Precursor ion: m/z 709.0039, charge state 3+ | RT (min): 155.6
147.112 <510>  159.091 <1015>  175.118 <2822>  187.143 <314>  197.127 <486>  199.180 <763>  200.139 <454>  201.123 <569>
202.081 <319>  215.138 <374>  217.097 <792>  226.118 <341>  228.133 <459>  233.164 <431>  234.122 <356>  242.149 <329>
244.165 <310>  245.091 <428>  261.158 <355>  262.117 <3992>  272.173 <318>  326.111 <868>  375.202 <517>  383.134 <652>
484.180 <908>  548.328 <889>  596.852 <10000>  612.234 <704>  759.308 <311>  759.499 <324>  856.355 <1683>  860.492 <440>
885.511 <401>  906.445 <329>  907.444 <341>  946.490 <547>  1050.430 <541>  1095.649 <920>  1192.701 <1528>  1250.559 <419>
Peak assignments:
y1 +R 175.118
y2 +C[+47.9847] 326.111
y3 +G 383.134
y4 +T 484.180
y6 +GA 612.234
y7 +F 759.308
y8 +P 856.355
y10 +GH 1050.430
y12 +SL 1250.559
b2 +FN 262.117
b3 +I 375.202
b2-17 245.091
a2 234.122
GGS internal 202.081
imm(W) 159.091
Sequence: FNIWGGSLSLGHPFGATGC[+47.9847]R, probability 90%
Calculated mass: 2123.9847 Da
Explained intensity: 41%
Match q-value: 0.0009
Taxon: Mus musculus
Observed mass: 2123.990 Da

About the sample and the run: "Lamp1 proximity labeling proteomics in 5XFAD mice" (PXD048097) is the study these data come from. Source organism: Mus musculus. Conditions of this sample: treatment: proximity labeling with Lamp1 bait. Cleavage enzyme: trypsin. Tandem mass spectra were obtained on Q Exactive by means of HCD fragmentation.